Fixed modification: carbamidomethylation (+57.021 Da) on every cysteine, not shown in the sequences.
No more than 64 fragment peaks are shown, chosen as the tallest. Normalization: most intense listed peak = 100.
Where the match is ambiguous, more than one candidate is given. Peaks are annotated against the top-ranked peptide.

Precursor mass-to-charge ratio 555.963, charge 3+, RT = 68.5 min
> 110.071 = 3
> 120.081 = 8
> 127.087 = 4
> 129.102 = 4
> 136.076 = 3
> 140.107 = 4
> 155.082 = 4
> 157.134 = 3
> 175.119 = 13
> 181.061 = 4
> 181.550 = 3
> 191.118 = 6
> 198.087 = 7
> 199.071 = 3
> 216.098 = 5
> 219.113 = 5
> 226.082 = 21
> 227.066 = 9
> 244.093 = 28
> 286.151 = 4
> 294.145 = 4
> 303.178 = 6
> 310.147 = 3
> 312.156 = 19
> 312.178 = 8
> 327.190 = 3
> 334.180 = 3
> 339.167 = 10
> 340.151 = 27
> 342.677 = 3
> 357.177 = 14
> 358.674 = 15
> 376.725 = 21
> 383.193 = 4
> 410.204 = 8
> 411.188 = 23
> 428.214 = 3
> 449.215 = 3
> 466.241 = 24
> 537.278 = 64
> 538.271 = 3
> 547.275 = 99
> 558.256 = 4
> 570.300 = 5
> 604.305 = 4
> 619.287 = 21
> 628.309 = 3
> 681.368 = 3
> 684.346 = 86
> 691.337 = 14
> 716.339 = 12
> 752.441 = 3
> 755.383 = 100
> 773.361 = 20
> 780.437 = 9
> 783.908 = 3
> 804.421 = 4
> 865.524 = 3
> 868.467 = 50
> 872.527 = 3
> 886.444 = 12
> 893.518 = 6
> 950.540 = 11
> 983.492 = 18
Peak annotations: 175.119 [y1 +R] | 619.287 [y5] | 310.147 [y5 2+] | 716.339 [y6 +P] | 358.674 [y6 2+] | 773.361 [y7 +G] | 886.444 [y8 +L] | 783.908 [y14 2+] | 570.300 [b5] | 334.180 [b6 2+ +P] | 780.437 [b7 +L] | 893.518 [b8 +L] | 950.540 [b9 +G] | 604.305 [y11-NH3 2+] | 129.102 [a2] | 752.441 [a7] | 865.524 [a8] | 411.188 [int PPES]
Leading candidate: VGERQPLLGPPESMR, 0.99
Modifications: none; Molecular formula: C71H120N22O22S; Monoisotopic mass: 1664.8668 Da; Share of listed intensity explained: 19%; Bond coverage: 8 of 14; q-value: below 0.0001; Precursor neutral mass: 1664.867 Da
Probable co-eluting peptide: QDIAFAYQR (2+), giving 244.093 [b2] | 303.178 [y2] | 357.177 [b3] | 428.214 [b4] | 466.241 [y3] | 537.278 [y4] | 684.346 [y5] | 755.383 [y6] | 868.467 [y7] | 983.492 [y8]

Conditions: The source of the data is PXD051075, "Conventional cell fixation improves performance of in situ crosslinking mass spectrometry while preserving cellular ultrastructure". Species in the dataset: Escherichia coli and Homo sapiens. Recorded for this sample: strain: A549; material: cells; treatment: 4% formaldehyde fixation; dose: 1 mM labeling reagent; time: 30 min labeling; medium: Ham's F-12K with 10% FBS. Proteolysis: trypsin. Acquired on Orbitrap Eclipse with HCD.